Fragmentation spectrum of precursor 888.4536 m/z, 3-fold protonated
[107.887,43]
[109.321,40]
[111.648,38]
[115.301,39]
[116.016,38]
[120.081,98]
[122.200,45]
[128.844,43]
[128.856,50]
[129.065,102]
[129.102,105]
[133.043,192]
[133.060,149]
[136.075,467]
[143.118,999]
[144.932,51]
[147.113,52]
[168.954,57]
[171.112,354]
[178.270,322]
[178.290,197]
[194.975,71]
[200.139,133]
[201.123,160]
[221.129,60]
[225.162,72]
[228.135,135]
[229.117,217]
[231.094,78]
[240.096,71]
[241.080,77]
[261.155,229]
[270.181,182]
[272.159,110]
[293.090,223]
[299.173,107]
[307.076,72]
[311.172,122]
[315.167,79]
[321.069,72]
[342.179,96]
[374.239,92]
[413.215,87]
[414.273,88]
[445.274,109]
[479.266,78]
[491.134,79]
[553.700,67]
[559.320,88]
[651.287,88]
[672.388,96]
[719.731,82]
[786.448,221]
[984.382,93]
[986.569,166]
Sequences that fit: {"AVTGITFLSGGQSEEEASINLNAINK": 0.90}
Modifications: none | Elemental formula: C114H187N31O42 | Mass error: -2.3 ppm | Matched intensity: 43% | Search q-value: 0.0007 | Protein's organism: Homo sapiens | Peptide ends: one end was not made by the enzyme | Residues the ladder does not order: A1-V2, G4-A17, S18-I19, N20-L21
Fragment annotation:
143.118  a(2)
171.112  b(2)
261.155  y(2)
786.448  y(7)
986.569  y(9)
311.172  b(4)-18
272.159  b(3)
445.274  y(4)
299.173  internal LNA
129.102  y(1)-18
120.081  F immonium
342.179  internal NLN
374.239  y(3)
559.320  y(5)
413.215  internal NLNA
315.167  internal SIN
147.113  y(1)

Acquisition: Sample origin: Homo sapiens. Experimental condition: material: conditioned medium; strain: leader subpopulation. Proteolysis: trypsin. Which instrument and fragmentation? Thermo Orbitrap Fusion Lumos Tribrid and HCD.